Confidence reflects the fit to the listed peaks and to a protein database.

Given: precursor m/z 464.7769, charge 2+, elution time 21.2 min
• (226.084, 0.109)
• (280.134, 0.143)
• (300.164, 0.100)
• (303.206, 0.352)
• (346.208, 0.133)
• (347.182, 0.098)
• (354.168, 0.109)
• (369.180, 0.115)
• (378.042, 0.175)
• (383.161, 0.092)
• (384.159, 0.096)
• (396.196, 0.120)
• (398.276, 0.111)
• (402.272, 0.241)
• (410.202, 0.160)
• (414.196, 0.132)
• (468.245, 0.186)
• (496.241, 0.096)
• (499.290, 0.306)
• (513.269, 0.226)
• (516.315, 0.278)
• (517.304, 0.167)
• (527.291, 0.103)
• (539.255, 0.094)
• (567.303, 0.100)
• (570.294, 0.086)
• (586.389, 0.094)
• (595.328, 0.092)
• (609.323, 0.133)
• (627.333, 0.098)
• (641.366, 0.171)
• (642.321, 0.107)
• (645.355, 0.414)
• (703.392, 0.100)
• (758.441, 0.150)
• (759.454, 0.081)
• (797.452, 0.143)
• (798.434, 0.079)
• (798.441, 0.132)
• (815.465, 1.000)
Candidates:
1. IGLENVGVK: 99%
Elemental formula: C41H73N11O13
Calculated monoisotopic mass: 927.5389 Da
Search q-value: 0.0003
Observed mass: 927.539 Da
Peak assignments:
303.206 → y3
402.272 → y4
499.290 → y5-NH3
516.315 → y5
527.291 → b5
609.323 → b6-NH3
645.355 → y6
758.441 → y7
797.452 → y8-H2O
798.434 → y8-NH3
815.465 → y8

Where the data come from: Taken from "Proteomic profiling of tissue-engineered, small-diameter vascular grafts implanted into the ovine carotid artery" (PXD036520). organism=Ovis aries. Proteomic profiling of biodegradable small-diameter tissue-engineered vascular grafts explanted from the sheep carotid artery after long-term implantation, to find molecular signatures of graft remodelling or failure. Grafts are compared with intact contralateral carotid arteries from the same animals. Proteins were digested with trypsin. Note that the instrument was timsTOF Pro.